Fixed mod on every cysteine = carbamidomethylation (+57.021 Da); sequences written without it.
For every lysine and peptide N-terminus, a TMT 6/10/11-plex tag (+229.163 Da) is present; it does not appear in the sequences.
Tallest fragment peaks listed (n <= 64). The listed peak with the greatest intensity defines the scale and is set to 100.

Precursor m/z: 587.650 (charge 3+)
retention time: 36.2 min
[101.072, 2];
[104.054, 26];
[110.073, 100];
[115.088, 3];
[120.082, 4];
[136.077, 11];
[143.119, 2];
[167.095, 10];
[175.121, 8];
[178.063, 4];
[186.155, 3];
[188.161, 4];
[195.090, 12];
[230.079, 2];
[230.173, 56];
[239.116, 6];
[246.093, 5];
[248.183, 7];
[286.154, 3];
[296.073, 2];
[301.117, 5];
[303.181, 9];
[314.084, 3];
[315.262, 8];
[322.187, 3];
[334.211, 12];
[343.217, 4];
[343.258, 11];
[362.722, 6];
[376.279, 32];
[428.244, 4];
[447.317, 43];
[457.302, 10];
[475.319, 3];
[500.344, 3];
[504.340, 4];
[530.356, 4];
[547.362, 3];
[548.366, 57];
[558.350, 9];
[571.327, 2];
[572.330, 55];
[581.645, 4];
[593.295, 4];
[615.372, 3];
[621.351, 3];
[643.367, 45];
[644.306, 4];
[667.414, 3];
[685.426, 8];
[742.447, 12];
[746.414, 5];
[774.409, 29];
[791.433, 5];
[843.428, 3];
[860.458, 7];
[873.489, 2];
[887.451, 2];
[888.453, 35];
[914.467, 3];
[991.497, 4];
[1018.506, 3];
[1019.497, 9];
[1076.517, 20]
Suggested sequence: INDAMNMGHTAK
Confidence: 99%
Other possibilities: n/a
Chemical formula: C68[13C]8H127N19[15N]2O22S2; Theoretical neutral mass: 1759.9115 Da; Bonds covered: 11 of 11; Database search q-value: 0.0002; Source protein: Ubiquinone biosynthesis protein COQ9, mitochondrial (Coq9, Q8K1Z0); Location: 272-283; Neutral mass: 1759.928 Da; Residues whose order the peaks leave open: none
Peaks accounted for: 110.073 [H immonium] | 548.366 [y3] | 230.173 [tag ion] | 572.330 [b3] | 643.367 [b4] | 447.317 [y2] | 888.453 [b6] | 376.279 [y1] | 774.409 [b5] | 104.054 [M immonium] | 1076.517 [b8] | 742.447 [y5] | 334.211 [y4-H2O^2] | 195.090 [int. GH] | 343.258 [b1] | 167.095 [int. GH-CO] | 457.302 [b2] | 1019.497 [b7] | 685.426 [y4] | 315.262 [a1] | 860.458 [a6] | 239.116 [int. HT] | 362.722 [y5-H2O^2] | 746.414 [a5] | 246.093 [int. MN] | 301.117 [int. NDA] | 343.217 [y4^2] | 530.356 [y3-H2O] | 428.244 [y6-H2O^2] | 644.306 [y10-NH3^2] | 991.497 [a7] | 581.645 [prec-H2O^3] | 615.372 [a4] | 667.414 [y4-H2O] | 873.489 [y6] | 230.079 [int. ND]

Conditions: The enzyme used for digestion was trypsin. How were the spectra acquired? On Q Exactive, using HCD.